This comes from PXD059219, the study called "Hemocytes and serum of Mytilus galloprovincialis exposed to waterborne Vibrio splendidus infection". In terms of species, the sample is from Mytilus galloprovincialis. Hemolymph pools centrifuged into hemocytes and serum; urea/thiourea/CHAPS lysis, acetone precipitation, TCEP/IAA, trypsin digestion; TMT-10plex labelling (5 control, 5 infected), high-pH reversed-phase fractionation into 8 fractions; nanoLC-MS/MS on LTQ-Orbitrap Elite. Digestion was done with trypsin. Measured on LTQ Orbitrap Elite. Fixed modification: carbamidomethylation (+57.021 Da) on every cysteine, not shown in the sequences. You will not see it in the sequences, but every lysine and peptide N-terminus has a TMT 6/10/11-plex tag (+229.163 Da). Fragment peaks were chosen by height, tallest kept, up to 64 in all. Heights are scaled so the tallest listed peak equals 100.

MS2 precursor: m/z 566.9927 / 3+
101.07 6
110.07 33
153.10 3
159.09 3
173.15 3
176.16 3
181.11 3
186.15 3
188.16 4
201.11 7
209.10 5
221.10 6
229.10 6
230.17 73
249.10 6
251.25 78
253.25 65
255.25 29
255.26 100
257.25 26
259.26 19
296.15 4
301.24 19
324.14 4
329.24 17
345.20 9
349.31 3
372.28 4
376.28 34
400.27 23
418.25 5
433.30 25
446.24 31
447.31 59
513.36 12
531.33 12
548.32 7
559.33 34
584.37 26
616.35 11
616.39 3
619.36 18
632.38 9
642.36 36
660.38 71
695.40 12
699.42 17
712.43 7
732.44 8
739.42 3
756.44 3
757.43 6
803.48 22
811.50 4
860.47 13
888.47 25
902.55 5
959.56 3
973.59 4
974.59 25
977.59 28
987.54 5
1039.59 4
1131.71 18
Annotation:
Imm-Q	101.07
Imm-H	110.07
cleaved tag	230.17
b_1	345.20
y_1	376.28
a_2	418.25
b_2	446.24
y_2	447.31
a_3	531.33
b_3	559.33
y_3	584.37
a_4	632.38
b_4-H2O	642.36
b_4	660.38
y_4-NH3	695.40
y_4	712.43
b_5-H2O	739.42
b_5	757.43
y_5	811.50
a_6	860.47
b_6	888.47
b_7	987.54
y_7	1039.59
Suggested sequence: DTITPMVQHAK (99%)
Modified residues: only the fixed ones
Calculated monoisotopic mass: 1697.9540 Da
Matched intensity: 44%
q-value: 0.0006
Stretches of unproven order: none
Likely interfering peptide: VAIADGK (2+, m/z 566.36): b_2 400.27, y_2 433.30, b_3 513.36, y_3 548.32, y_4 619.36, b_5 699.42, y_5 732.44, b_6 756.44, y_6 803.48